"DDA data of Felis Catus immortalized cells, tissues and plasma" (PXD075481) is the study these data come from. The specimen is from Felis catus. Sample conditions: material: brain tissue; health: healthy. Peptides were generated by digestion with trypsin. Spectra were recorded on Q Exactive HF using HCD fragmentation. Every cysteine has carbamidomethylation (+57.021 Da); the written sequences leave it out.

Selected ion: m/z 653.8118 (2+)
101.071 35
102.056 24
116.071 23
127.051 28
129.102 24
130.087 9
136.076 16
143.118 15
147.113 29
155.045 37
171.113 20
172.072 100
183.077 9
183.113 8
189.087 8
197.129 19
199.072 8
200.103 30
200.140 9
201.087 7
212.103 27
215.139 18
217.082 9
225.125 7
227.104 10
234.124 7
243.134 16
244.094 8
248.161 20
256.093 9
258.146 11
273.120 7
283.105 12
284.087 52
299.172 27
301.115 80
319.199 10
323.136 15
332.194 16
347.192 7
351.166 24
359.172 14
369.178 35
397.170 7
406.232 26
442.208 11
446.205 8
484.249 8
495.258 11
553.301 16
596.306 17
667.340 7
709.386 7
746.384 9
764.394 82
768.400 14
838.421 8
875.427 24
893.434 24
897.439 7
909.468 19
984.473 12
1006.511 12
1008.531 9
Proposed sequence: GNEIEPNFSATK
Probability correct: 0.99
Modified residues: none | Elemental formula: C56H87N15O21 | Monoisotopic mass: 1305.6201 Da | Matched intensity: 59% | Observed mass: 1305.609 Da | Order taken from the database: G1-N2
Assignments: y1 = 147.11 | y2 = 248.16 | y3 = 319.20 | y4 = 406.23 | y5 = 553.30 | y6 = 667.34 | y7 = 764.39 | y8 = 893.43 | y9 = 1006.51 | b2 = 172.07 | b3 = 301.12 | y1-H2O = 129.10 | y1-NH3 = 130.09 | y7-H2O = 746.38 | y8-H2O = 875.43 | y9-NH3 2+ = 495.26 | b2-NH3 = 155.05 | b3-H2O = 283.11 | b3-NH3 = 284.09 | b4-NH3 = 397.17 | a3 = 273.12 | int(PN) = 212.10 | int(EI-CO) = 215.14 | int(EI-H2O) = 225.13 | int(EP) = 227.10 | int(EI) = 243.13 | int(NE) = 244.09 | int(PNF) = 359.17 | int(PNFS) = 446.21 | imm. E = 102.06